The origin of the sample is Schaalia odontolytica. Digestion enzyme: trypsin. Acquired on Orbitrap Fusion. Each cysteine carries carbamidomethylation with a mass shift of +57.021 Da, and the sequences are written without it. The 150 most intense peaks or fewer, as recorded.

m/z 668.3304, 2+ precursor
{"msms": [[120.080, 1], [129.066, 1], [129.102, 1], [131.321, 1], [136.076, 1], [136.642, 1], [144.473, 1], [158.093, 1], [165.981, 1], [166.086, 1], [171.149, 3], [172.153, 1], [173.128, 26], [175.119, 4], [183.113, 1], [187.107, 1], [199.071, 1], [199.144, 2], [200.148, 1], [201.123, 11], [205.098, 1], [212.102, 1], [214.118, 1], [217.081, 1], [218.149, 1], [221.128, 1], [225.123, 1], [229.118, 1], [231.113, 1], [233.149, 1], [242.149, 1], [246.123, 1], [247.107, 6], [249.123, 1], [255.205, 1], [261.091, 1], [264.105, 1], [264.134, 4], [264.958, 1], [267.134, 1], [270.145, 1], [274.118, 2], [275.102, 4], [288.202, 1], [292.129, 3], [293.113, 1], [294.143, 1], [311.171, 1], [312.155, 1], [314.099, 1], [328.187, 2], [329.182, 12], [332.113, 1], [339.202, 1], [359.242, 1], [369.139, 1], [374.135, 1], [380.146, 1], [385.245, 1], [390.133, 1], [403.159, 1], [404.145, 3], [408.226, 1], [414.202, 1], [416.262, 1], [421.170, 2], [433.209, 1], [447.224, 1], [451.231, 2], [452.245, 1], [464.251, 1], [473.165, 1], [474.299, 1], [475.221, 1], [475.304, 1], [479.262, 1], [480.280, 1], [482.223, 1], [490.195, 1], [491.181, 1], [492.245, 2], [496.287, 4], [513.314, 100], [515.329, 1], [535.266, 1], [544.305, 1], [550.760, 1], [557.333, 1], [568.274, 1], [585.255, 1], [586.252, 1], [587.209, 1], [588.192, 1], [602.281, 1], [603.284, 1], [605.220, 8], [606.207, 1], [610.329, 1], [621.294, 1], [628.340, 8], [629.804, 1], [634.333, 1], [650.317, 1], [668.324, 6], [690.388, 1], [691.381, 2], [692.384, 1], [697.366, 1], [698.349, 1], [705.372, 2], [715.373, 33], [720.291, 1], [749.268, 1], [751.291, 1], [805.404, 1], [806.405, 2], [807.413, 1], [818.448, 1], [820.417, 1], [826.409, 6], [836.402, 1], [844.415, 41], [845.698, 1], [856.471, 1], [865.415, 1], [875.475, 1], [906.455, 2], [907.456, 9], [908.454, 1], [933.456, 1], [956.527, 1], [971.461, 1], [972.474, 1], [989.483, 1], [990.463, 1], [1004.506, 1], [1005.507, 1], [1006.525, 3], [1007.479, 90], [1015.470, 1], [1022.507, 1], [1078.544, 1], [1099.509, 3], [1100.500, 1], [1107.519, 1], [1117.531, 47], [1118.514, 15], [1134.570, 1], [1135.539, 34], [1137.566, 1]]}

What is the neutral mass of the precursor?
Multiplying (m/z − 1.00728) by 2 gives a neutral mass of 1334.646 Da.

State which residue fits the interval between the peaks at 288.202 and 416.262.
The interval measures 128.060 and matches glutamine (Q), residue mass 128.059.

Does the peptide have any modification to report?
The answer is no.

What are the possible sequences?
SIQYESDPQIR [99%]

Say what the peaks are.
y4	513.31
y8	1007.48
y9-18	1117.53
y7	844.42
y9	1135.54
y6	715.37
a2	173.13
y9-17	1118.51
b3	329.18
b2	201.12
y5	628.34
y7-18	826.41
y1	175.12
y4-17	496.29
internal-YE-18	275.10
internal-QY-28	264.13
internal-QY	292.13
internal-QYE	421.17
b4	492.25
y2	288.20
internal-QYE-18	403.16
internal-IQ	242.15
imm Y	136.08
y3	416.26
b3-18	311.17
internal-ES	217.08
internal-PQI	339.20
y5-18	610.33
internal-ES-18	199.07
a4	464.25
b3-17	312.16
y6-17	698.35
y9^2	568.27
internal-YE	293.11
b4-17	475.22
b2-18	183.11
y6-18	697.37
internal-YES	380.15
y7-17^2	414.20
y1-17	158.09

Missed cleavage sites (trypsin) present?
There are none.